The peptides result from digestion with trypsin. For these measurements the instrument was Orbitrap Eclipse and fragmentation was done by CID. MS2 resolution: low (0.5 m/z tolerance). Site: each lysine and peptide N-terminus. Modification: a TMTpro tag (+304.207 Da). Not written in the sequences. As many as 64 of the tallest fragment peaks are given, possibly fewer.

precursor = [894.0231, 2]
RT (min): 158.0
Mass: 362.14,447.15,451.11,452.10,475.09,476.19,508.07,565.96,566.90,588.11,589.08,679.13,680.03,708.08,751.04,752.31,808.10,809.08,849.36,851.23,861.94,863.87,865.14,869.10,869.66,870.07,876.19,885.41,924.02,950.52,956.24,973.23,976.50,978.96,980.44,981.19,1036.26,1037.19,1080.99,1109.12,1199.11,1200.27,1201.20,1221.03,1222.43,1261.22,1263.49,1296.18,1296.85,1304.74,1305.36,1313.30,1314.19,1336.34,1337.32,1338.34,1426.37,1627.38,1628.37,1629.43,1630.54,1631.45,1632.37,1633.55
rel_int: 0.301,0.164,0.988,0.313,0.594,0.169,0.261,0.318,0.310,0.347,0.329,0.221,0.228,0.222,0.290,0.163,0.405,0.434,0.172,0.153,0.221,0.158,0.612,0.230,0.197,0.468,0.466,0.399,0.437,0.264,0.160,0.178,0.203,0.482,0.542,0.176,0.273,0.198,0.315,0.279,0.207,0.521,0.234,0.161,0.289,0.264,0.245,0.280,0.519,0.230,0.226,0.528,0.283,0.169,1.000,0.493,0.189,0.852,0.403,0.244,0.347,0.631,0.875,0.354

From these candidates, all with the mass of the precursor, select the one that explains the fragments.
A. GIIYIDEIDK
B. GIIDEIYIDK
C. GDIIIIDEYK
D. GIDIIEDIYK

The answer is A. Matched b and y ions per candidate: 10 for A, 7 for B, 3 for C and 4 for D.

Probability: 98%
Labelled peaks:
  451.11 y1
  475.09 b2
  808.10 y4
  588.11 b3
  565.96 y2
  452.10 y1+i
  362.14 b1
  1036.26 y6
  679.13 y3
  1037.19 y6+i
  1336.34 b9
  476.19 b2+i
  447.15 a2